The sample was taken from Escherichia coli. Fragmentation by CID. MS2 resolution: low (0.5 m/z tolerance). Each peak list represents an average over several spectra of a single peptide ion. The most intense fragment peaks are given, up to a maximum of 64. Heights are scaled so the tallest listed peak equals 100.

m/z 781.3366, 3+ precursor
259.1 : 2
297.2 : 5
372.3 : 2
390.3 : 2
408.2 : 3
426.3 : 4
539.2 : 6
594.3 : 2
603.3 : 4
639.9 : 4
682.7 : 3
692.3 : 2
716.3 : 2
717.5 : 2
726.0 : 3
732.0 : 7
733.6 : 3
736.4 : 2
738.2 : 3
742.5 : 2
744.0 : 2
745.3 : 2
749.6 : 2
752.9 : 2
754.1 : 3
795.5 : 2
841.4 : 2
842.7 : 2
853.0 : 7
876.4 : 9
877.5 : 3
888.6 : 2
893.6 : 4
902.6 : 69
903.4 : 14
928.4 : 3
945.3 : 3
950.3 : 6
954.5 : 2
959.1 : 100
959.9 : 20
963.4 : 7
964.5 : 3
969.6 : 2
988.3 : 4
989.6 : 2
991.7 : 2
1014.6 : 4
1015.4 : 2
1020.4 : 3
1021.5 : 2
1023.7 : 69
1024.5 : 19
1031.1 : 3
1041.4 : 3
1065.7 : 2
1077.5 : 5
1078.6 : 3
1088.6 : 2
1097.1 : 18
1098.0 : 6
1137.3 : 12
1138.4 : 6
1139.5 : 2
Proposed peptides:
#1 HYFDEALSGGKPGDDDVIEM[+15.9949]M | likely
#2 HYFDEALSGGKPGDDDVIEMM[+15.9949] | long shot
Source protein: Esterase YpfH (ypfH, P76561); Species: Escherichia coli
Fragment assignments, taking the likeliest candidate:
259.1 : 2 unassigned
297.2 : 5 y2
372.3 : 2 unassigned
390.3 : 2 unassigned
408.2 : 3 y3-H2O
426.3 : 4 unassigned
539.2 : 6 unassigned
594.3 : 2 unassigned
603.3 : 4 b11 2+
639.9 : 4 unassigned
682.7 : 3 unassigned
692.3 : 2 b5
716.3 : 2 unassigned
717.5 : 2 unassigned
726.0 : 3 unassigned
732.0 : 7 unassigned
733.6 : 3 unassigned
736.4 : 2 unassigned
738.2 : 3 unassigned
742.5 : 2 unassigned
744.0 : 2 unassigned
745.3 : 2 b6-H2O
749.6 : 2 unassigned
752.9 : 2 unassigned
754.1 : 3 unassigned
795.5 : 2 unassigned
841.4 : 2 unassigned
842.7 : 2 unassigned
853.0 : 7 b16 2+
876.4 : 9 b7
877.5 : 3 b7 13C
888.6 : 2 unassigned
893.6 : 4 unassigned
902.6 : 69 b17 2+
903.4 : 14 unassigned
928.4 : 3 unassigned
945.3 : 3 unassigned
950.3 : 6 unassigned
954.5 : 2 unassigned
959.1 : 100 b18 2+
959.9 : 20 unassigned
963.4 : 7 b8
964.5 : 3 b8 13C
969.6 : 2 unassigned
988.3 : 4 unassigned
989.6 : 2 unassigned
991.7 : 2 unassigned
1014.6 : 4 unassigned
1015.4 : 2 unassigned
1020.4 : 3 b9
1021.5 : 2 b9 13C
1023.7 : 69 b19 2+
1024.5 : 19 unassigned
1031.1 : 3 unassigned
1041.4 : 3 unassigned
1065.7 : 2 unassigned
1077.5 : 5 b10
1078.6 : 3 b10 13C
1088.6 : 2 unassigned
1097.1 : 18 b20 2+
1098.0 : 6 unassigned
1137.3 : 12 y10
1138.4 : 6 y10 13C
1139.5 : 2 unassigned